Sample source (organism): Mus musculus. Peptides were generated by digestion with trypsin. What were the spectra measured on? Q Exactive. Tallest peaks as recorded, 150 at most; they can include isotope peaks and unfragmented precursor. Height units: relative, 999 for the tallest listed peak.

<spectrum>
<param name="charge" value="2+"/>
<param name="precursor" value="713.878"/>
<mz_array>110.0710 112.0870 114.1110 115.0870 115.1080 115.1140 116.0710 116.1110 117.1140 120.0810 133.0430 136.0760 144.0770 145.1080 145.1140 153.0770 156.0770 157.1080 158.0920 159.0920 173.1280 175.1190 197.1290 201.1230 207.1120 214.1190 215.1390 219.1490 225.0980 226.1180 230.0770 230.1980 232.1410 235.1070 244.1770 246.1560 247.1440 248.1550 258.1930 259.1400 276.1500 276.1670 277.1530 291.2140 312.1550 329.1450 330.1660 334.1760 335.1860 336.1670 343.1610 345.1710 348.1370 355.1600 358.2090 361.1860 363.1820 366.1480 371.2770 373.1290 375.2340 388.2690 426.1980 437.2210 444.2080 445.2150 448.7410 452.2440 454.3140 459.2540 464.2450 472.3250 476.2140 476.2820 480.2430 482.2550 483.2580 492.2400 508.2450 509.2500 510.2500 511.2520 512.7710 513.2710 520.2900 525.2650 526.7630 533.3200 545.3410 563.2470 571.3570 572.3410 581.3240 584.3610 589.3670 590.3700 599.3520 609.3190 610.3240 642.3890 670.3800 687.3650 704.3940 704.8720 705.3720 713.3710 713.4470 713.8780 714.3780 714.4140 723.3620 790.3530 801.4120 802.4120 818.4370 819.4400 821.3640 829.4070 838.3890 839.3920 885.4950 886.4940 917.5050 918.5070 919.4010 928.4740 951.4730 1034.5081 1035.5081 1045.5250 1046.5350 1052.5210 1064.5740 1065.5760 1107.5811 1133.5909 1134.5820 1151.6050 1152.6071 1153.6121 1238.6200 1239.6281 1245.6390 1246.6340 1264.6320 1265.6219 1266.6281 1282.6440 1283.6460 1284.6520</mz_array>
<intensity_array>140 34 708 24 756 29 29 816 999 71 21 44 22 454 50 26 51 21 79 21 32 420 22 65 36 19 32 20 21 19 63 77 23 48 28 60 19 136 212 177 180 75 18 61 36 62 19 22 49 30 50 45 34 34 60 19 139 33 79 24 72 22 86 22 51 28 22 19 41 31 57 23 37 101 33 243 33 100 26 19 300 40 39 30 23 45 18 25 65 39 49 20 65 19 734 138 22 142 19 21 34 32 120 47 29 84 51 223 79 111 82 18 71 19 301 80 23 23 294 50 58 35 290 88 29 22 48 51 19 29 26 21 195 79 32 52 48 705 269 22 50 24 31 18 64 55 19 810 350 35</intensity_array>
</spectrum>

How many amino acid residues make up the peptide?
It contains 11 residues.

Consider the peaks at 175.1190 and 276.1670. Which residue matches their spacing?
The distance between the peaks is 101.0480, which fits the residue mass of threonine (T), 101.0477.

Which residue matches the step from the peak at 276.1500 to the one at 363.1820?
It works out to 87.0320, which fits serine (S) (residue mass 87.0320).

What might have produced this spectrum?
- (itraq4)-MSFVNDLTVTR, probability 0.99

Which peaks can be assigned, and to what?
117.1140 (tag reporter), 116.1110 (tag reporter), 115.1080 (tag reporter), 589.3670 (y5), 114.1110 (tag reporter), 145.1080 (tag ion), 175.1190 (y1), 818.4370 (y7), 510.2500 (b3), 838.3890 (b6), 917.5050 (y8), 482.2550 (a3), 713.8780 (precursor++), 1064.5740 (y9), 276.1500 (b1), 259.1400 (y2-NH3), 609.3190 (b4), 363.1820 (b2), 590.3700 (y5 isotope), 248.1550 (a1), 704.3940 (y6), 476.2820 (y4), 492.2400 (b3-H2O), 918.5070 (y8 isotope), 723.3620 (b5), 819.4400 (y7 isotope), 158.0920 (y1-NH3), 714.3780 (precursor++ isotope), 1065.5760 (y9 isotope), 276.1670 (y2), 375.2340 (y3), 120.0810 (imm F), 801.4120 (y7-NH3), 581.3240 (a4), 201.1230 (TV internal), 230.0770 (ND internal), 329.1450 (VND internal), 358.2090 (y3-NH3), 444.2080 (NDLT internal), 1034.5081 (b8-H2O), 343.1610 (NDL internal), 839.3920 (b6 isotope), 335.1860 (a2), 571.3570 (y5-H2O), 235.1070 (SF internal), 951.4730 (b7), 704.8720 (precursor-H2O++), 345.1710 (b2-H2O), 511.2520 (b3 isotope), 476.2140 (FVND internal), 312.1550 (DLT-H2O internal), 207.1120 (SF-CO internal), 112.0870 (imm R-NH3), 483.2580 (a3 isotope), 173.1280 (TV-CO internal), 215.1390 (LT internal), 687.3650 (y6-NH3), 459.2540 (y8++), 705.3720 (precursor-H2O++ isotope), 115.1140 (tag reporter), 445.2150 (NDLT internal isotope), 821.3640 (b6-NH3), 334.1760 (SFV internal), 197.1290 (LT-H2O internal), 157.1080 (y1-H2O), 1052.5210 (b8), 572.3410 (y5-NH3), 219.1490 (FV-CO internal), 247.1440 (FV internal), 361.1860 (FVN internal), 610.3240 (b4 isotope), 1035.5081 (b8-H2O isotope), 802.4120 (y7-NH3 isotope), 330.1660 (DLT internal), 214.1190 (VN internal), 277.1530 (b1 isotope)

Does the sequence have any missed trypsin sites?
Missed cleavages: none.